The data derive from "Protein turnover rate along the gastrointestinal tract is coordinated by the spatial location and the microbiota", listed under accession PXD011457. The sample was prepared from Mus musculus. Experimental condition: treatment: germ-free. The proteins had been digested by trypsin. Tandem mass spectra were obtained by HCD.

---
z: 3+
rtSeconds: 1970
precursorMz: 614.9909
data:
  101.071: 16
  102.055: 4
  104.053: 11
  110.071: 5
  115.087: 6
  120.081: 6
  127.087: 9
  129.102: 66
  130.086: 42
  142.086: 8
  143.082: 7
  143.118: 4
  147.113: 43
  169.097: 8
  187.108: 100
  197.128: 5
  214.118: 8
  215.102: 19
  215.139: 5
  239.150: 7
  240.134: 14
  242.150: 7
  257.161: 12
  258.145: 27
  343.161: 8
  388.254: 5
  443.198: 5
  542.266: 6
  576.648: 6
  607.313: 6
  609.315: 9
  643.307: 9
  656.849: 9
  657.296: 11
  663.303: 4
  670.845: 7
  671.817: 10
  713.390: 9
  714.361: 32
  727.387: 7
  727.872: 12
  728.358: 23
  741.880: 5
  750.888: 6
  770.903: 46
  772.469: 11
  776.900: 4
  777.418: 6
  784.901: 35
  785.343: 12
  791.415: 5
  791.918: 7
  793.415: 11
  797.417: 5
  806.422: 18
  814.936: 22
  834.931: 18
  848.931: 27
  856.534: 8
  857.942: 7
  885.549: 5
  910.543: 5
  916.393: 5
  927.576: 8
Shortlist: {"DVGNRDQMAAARGILQK": "very strong, 99%"}
Modifications: none; Chemical formula: C75H131N27O25S; Error: -1.2 ppm; Intensity explained: 65%; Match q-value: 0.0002; From protein: Catenin alpha-1 (Ctnna1, P26231); Residues: 200-216; Stretches of unproven order: G3-R5, Q7-M8, A10-R12
Identified fragments: 147.113 y1+ +K | 388.254 y3+ +LQ | 856.534 y8+ | 927.576 y9+ +A | 814.936 y15++ | 576.648 y16+++ +V | 215.102 b2+ +DV | 542.266 b5+ +GNR | 657.296 b6+ +D | 916.393 b8+ +QM | 643.307 b12++ | 671.817 b13++ +G | 728.358 b14++ +I | 784.901 b15++ +L | 848.931 b16++ +Q | 129.102 y1-H2O+ | 130.086 y1-NH3+ | 257.161 y2-H2O+ | 258.145 y2-NH3+ | 910.543 y9-NH3+ | 777.418 y14-H2O++ | 806.422 y15-NH3++ | 663.303 b13-NH3++ | 187.108 a2+ | 609.315 parent-NH3+++ | 115.087 internal AA-CO | 143.082 internal AA | 214.118 internal AAA | 242.150 internal LQ | 443.198 internal GNRD | 101.071 imm Q | 104.053 imm M